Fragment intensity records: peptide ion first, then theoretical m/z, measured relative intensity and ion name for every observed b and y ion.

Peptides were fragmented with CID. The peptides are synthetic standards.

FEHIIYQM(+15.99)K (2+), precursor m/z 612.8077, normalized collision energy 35
<pre>
m=277.118 i=2 (b2)
m=293.139 i=1 (y4²⁺)
m=294.148 i=3 (y2)
m=320.676 i=1 (b5²⁺)
m=402.208 i=1 (b6²⁺)
m=406.223 i=1 (y6²⁺)
m=414.177 i=29 (b3)
m=422.207 i=4 (y3)
m=466.237 i=4 (b7²⁺)
m=474.752 i=100 (y7²⁺)
m=527.261 i=27 (b4)
m=539.273 i=6 (y8²⁺)
m=539.755 i=6 (b8²⁺)
m=585.270 i=37 (y4)
m=640.345 i=21 (b5)
m=698.354 i=53 (y5)
m=803.409 i=10 (b6)
m=811.438 i=30 (y6)
m=931.467 i=5 (b7)
m=948.497 i=12 (y7)
m=1077.540 i=1 (y8)
m=1078.503 i=6 (b8)
</pre>

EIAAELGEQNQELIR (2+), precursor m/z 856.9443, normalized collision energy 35
<pre>
m=243.134 i=1 (b2)
m=288.203 i=7 (y2)
m=314.171 i=3 (b3)
m=385.208 i=4 (b4)
m=401.287 i=13 (y3)
m=450.749 i=1 (y7²⁺)
m=514.251 i=11 (b5)
m=515.270 i=2 (y8²⁺)
m=530.330 i=17 (y4)
m=600.323 i=6 (y10²⁺)
m=627.335 i=19 (b6)
m=658.388 i=12 (y5)
m=664.844 i=3 (y11²⁺)
m=684.356 i=7 (b7)
m=700.362 i=14 (y12²⁺)
m=735.881 i=22 (y13²⁺)
m=772.431 i=26 (y6)
m=792.423 i=3 (y14²⁺)
m=813.399 i=14 (b8)
m=900.490 i=27 (y7)
m=941.457 i=12 (b9)
m=1029.532 i=23 (y8)
m=1055.500 i=5 (b10)
m=1086.554 i=100 (y9)
m=1183.559 i=13 (b11)
m=1199.638 i=35 (y10)
m=1312.602 i=12 (b12)
m=1328.680 i=13 (y11)
m=1399.718 i=3 (y12)
m=1425.686 i=12 (b13)
m=1470.755 i=2 (y13)
m=1538.770 i=25 (b14)
m=1583.839 i=1 (y14)
</pre>

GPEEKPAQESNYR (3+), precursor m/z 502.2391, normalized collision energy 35
<pre>
m=155.081 i=7 (b2)
m=175.119 i=1 (y1)
m=226.616 i=1 (y3²⁺)
m=270.132 i=1 (y4²⁺)
m=271.134 i=1 (b5²⁺)
m=284.124 i=8 (b3)
m=334.654 i=1 (y5²⁺)
m=338.182 i=4 (y2)
m=355.179 i=1 (b7²⁺)
m=398.683 i=3 (y6²⁺)
m=413.167 i=8 (b4)
m=419.209 i=7 (b8²⁺)
m=434.201 i=1 (y7²⁺)
m=452.225 i=8 (y3)
m=483.730 i=42 (b9²⁺)
m=527.246 i=2 (b10²⁺)
m=539.257 i=26 (y4)
m=541.262 i=4 (b5)
m=546.775 i=24 (y9²⁺)
m=584.267 i=1 (b11²⁺)
m=611.297 i=57 (y10²⁺)
m=638.314 i=1 (b6)
m=668.300 i=52 (y5)
m=675.818 i=100 (y11²⁺)
m=709.352 i=7 (b7)
m=724.344 i=1 (y12²⁺)
m=796.358 i=2 (y6)
m=837.410 i=3 (b8)
m=867.396 i=1 (y7)
m=964.448 i=6 (y8)
m=966.453 i=1 (b9)
m=1053.485 i=1 (b10)
m=1092.543 i=1 (y9)
m=1167.528 i=1 (b11)
</pre>